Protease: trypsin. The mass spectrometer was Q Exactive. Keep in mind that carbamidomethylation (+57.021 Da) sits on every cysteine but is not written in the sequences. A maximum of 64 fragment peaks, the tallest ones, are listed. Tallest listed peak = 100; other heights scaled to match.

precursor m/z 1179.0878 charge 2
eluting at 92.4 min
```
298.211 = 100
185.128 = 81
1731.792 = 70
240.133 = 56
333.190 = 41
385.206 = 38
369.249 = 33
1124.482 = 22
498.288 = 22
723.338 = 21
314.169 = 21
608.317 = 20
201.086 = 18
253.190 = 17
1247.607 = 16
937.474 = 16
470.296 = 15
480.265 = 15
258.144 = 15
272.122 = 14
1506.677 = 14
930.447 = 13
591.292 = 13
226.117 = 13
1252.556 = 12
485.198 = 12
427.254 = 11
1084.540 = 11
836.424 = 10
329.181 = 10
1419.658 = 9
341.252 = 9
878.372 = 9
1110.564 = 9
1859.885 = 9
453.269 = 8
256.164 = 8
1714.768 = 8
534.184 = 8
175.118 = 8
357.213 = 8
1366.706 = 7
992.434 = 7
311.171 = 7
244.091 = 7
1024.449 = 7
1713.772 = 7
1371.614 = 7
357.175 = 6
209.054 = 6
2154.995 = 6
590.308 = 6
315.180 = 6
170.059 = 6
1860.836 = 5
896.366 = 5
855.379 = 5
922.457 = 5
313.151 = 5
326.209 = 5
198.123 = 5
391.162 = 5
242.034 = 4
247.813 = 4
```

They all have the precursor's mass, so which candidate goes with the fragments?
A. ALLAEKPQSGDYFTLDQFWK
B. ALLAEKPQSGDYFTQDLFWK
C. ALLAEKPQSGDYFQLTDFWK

Selected: A, ALLAEKPQSGDYFTLDQFWK. b and y ion matches: 18 for A, 16 for B and 15 for C.

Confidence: 99%
Identified fragments:
185.13 → b2
198.12 → int. PQ-CO
201.09 → int. AE
226.12 → int. PQ
240.13 → int. EK-H2O
244.09 → int. DQ
258.14 → int. EK
298.21 → b3
311.17 → int. AEK-H2O
313.15 → int. PQS
314.17 → int. LAE
315.18 → y2-H2O
329.18 → int. AEK
333.19 → y2
341.25 → a4
357.18 → int. LDQ
369.25 → b4
391.16 → int. DQF
427.25 → int. LLAE
470.30 → a5
480.27 → y3
485.20 → int. PQSGD
498.29 → b5
590.31 → y4-H2O
591.29 → y4-NH3
608.32 → y4
723.34 → y5
836.42 → y6
930.45 → y15 2+
937.47 → y7
1084.54 → y8
1110.56 → b11
1247.61 → y9
1419.66 → y11
1506.68 → y12
1713.77 → y14-H2O
1714.77 → y14-NH3
1731.79 → y14
1859.89 → y15